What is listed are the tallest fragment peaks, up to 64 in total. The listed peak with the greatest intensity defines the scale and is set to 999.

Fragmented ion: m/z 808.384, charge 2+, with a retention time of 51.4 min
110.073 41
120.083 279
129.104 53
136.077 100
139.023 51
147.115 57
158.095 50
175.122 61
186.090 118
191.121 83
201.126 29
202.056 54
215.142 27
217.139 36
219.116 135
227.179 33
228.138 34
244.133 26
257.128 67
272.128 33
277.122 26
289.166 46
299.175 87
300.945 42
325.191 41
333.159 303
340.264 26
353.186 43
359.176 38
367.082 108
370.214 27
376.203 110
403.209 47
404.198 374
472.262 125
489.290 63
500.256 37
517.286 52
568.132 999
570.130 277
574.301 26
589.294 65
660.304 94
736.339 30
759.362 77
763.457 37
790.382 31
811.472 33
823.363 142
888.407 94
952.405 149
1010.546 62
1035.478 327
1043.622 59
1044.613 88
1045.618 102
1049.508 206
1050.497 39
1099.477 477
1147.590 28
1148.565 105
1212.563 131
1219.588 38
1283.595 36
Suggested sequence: FANAIFESM(ox)WNNR
Reliability: secure
Alternative assignments: none
Mods: oxidation on M9
Share of listed intensity explained: 51%
Precursor neutral mass: 1614.753 Da
Residues the ladder does not order: F1-A2, S8-M9
Annotation: 175.12 [y1] | 289.17 [y2] | 403.21 [y3] | 589.29 [y4] | 823.36 [y6] | 952.41 [y7] | 1099.48 [y8] | 1212.56 [y9] | 1283.60 [y10] | 219.12 [b2] | 333.16 [b3] | 404.20 [b4] | 517.29 [b5] | 158.10 [y1-NH3] | 759.36 [y6-CH4SO] | 888.41 [y7-CH4SO] | 1035.48 [y8-CH4SO] | 1148.57 [y9-CH4SO] | 500.26 [b5-NH3] | 191.12 [a2] | 376.20 [a4] | 489.29 [a5] | 257.13 [ANA internal] | 299.18 [NAI internal] | 370.21 [ANAI internal] | 120.08 [Imm-F]

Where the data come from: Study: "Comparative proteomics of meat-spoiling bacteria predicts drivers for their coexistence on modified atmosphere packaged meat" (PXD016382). Conditions of this sample: material: bacterial cells; medium: meat simulation medium; time: exponential growth phase. Digestion was done with trypsin. Mass spectrometer Q Exactive HF-X, fragmentation HCD.